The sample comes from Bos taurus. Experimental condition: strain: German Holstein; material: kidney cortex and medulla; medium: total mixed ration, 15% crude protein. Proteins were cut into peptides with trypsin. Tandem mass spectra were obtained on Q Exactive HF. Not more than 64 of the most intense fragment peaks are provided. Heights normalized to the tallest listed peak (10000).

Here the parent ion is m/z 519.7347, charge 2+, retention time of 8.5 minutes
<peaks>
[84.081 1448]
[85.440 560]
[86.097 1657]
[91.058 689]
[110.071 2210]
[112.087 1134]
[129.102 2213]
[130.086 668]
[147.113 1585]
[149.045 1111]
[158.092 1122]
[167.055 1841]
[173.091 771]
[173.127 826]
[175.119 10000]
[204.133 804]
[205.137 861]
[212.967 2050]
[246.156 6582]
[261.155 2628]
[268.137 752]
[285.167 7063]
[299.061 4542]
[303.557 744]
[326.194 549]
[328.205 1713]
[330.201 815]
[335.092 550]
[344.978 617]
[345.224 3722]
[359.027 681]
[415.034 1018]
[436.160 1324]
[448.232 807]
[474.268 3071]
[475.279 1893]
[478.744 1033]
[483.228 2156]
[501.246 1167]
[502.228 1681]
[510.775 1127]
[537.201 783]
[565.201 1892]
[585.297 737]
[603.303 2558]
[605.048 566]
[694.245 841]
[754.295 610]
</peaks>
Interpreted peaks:
y1 175.119
y2 246.156
y3 345.224
y4 474.268
y5 603.303
y6 754.295
b2 285.167
b3 436.160
b4 565.201
b5 694.245
y1-NH3 158.092
y5-H2O 585.297
b2-NH3 268.137
imm. R-NH3 112.087
Call: RQC[+47.9847]EEVAR
Confidence: very likely
Theoretical neutral mass: 1037.4560 Da
Precursor mass error: -1.1 ppm
Bond coverage: 6 of 7
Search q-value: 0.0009
Source protein: Galactokinase (GALK1, A6H768)
Residues whose order the peaks leave open: R1-Q2